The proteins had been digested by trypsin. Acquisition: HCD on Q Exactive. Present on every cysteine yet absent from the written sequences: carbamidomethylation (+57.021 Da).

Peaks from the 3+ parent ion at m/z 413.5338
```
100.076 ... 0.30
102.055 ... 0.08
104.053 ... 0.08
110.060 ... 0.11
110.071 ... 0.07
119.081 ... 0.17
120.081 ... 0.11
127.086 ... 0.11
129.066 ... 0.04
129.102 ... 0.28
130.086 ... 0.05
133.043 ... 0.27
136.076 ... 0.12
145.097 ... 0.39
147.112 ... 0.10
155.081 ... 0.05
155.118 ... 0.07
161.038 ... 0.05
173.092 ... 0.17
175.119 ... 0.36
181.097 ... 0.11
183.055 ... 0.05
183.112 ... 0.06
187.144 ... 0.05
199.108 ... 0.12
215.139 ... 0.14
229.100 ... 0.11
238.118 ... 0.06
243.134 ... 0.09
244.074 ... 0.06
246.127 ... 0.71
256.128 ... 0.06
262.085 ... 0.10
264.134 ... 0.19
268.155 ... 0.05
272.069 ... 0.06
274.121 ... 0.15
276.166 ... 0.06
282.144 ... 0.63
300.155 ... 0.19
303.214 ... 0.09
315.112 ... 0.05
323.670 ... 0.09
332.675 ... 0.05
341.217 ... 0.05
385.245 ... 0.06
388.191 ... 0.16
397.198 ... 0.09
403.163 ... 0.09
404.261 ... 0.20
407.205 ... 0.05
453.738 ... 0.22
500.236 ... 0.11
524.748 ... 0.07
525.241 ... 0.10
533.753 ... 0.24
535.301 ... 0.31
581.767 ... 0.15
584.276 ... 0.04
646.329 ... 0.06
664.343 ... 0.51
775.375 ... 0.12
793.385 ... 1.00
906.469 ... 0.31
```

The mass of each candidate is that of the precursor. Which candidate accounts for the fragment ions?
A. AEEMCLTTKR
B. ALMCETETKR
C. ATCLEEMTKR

Option C, ATCLEEMTKR. Counting the matched b and y ions gives 4 for A, 4 for B and 14 for C.

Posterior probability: 0.99
Peak assignments:
* 175.119 = y1
* 303.214 = y2
* 404.261 = y3
* 535.301 = y4
* 268.155 = y4²⁺
* 664.343 = y5
* 332.675 = y5²⁺
* 793.385 = y6
* 397.198 = y6²⁺
* 906.469 = y7
* 453.738 = y7²⁺
* 533.753 = y8²⁺
* 584.276 = y9²⁺
* 173.092 = b2
* 646.329 = y5-H2O
* 323.670 = y5-H2O²⁺
* 775.375 = y6-H2O
* 388.191 = y6-H2O²⁺
* 524.748 = y8-H2O²⁺
* 525.241 = y8-NH3²⁺
* 155.081 = b2-H2O
* 315.112 = b3-H2O
* 145.097 = a2
* 215.139 = int(LE-CO)
* 243.134 = int(LE)
* 244.074 = int(TC-H2O)
* 246.127 = int(CL-CO)
* 262.085 = int(TC)
* 274.121 = int(CL)
* 403.163 = int(CLE)
* 102.055 = imm. E
* 104.053 = imm. M
* 133.043 = imm. C(cam)